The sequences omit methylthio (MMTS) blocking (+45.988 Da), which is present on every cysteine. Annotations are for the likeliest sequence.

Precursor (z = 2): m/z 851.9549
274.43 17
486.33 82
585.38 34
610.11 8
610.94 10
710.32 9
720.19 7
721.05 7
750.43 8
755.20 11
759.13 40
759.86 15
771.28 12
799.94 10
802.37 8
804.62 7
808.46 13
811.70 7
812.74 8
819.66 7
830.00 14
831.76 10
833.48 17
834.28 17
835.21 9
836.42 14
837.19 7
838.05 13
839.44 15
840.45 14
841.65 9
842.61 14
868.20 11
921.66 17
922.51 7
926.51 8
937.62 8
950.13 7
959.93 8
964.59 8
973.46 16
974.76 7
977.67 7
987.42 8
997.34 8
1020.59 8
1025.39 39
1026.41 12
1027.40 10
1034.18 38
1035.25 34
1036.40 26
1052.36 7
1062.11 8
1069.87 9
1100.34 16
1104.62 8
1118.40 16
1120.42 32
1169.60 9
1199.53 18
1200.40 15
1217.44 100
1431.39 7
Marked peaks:
ion	m/z
y4	486.33
y5	585.38
y7	771.28
y9	973.46
b10	1118.40
y10	1120.42
b11-18	1199.53
b11-18 M+1	1200.40
b11	1217.44
Ranking:
1) LINEIFSDSVVPDVR 90%
Precursor mass error: +0.9 ppm | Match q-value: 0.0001 | Measured neutral mass: 1701.895 Da

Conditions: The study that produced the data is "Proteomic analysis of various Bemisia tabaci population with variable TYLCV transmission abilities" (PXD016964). Sample origin: Bemisia tabaci. The sample: material: whole adult insects; medium: cotton seedlings. The protein sample was treated with trypsin for digestion. The mass spectrometer was LTQ Orbitrap Velos. Fragments were measured at unit resolution, so match them within 0.5 m/z.